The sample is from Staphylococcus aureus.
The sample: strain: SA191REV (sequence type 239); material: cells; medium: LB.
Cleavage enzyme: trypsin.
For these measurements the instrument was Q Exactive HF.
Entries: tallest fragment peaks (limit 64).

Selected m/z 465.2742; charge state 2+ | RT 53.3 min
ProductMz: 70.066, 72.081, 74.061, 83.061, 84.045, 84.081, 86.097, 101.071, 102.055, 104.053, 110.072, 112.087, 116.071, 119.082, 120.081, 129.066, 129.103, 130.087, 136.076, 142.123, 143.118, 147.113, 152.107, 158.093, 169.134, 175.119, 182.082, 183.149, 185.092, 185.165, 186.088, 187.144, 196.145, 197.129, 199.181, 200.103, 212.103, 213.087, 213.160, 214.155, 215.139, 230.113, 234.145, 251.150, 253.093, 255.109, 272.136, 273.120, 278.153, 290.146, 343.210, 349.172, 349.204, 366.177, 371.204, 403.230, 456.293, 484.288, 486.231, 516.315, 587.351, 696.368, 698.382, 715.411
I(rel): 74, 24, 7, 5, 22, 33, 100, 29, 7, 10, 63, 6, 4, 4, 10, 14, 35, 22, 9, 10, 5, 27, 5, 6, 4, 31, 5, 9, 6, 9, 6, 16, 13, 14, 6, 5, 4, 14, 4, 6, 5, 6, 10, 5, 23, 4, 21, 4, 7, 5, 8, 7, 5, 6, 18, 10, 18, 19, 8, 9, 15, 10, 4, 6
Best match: LTQALIDR
Probability: 99%
Also possible: none close
Modified residues: none
Theoretical neutral mass: 928.5342 Da
Intensity explained: 34%
Bonds covered: 6 of 7
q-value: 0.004
Species: Staphylococcus aureus
Precursor neutral mass: 928.534 Da
Stretches of unproven order: L1-T2
Annotated peaks:
86.097: imm L/I
175.119: y1
101.071: imm Q
84.045: imm Q-NH3
272.136: y2-H2O
187.144: a2
587.351: y5
197.129: b2-H2O
403.230: y3
516.315: y4
74.061: imm T
715.411: y6
158.093: y1-NH3
112.087: imm R-NH3
215.139: b2
290.146: y2
349.204: y6-H2O^2
273.120: y2-NH3
698.382: y6-NH3